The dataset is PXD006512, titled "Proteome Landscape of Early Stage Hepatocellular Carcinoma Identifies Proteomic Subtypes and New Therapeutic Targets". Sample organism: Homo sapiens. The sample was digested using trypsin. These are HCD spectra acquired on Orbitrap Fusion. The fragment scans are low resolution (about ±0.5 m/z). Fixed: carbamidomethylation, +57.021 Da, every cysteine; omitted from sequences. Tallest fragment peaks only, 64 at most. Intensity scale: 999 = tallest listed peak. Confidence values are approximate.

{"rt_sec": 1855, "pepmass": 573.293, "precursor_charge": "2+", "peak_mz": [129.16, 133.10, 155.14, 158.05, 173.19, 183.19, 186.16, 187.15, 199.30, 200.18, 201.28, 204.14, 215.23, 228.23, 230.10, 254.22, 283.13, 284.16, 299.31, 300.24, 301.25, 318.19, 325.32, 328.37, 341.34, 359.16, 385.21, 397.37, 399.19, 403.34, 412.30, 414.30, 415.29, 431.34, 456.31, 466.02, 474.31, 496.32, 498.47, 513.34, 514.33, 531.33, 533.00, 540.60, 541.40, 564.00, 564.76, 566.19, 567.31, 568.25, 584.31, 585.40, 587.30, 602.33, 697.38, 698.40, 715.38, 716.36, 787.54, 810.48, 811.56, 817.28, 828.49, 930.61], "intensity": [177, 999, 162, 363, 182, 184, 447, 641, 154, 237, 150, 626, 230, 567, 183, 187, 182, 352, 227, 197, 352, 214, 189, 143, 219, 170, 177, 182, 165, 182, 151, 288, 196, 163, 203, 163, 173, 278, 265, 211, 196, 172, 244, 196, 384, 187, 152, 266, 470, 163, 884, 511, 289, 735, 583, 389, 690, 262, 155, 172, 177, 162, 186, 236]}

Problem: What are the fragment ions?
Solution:
y(1): 133.10
b(2)-NH3: 183.19
y(2)-H2O: 186.16
y(2)-NH3: 187.15
b(2): 200.18
y(2): 204.14
b(3)-H2O: 283.13
b(3)-NH3: 284.16
b(3): 301.25
y(3): 318.19
b(4)-H2O: 412.30
y(4): 431.34
b(5)-H2O: 513.34
b(5): 531.33
b(6)-H2O: 584.31
b(6): 602.33
b(7)-H2O: 697.38
b(7): 715.38
b(8)-H2O: 810.48
b(8): 828.49

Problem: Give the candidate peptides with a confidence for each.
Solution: QATETAILNAN - 0.99

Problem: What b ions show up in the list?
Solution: b2, b3, b5, b6, b7 and b8.

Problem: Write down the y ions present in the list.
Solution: y1, y2, y3 and y4.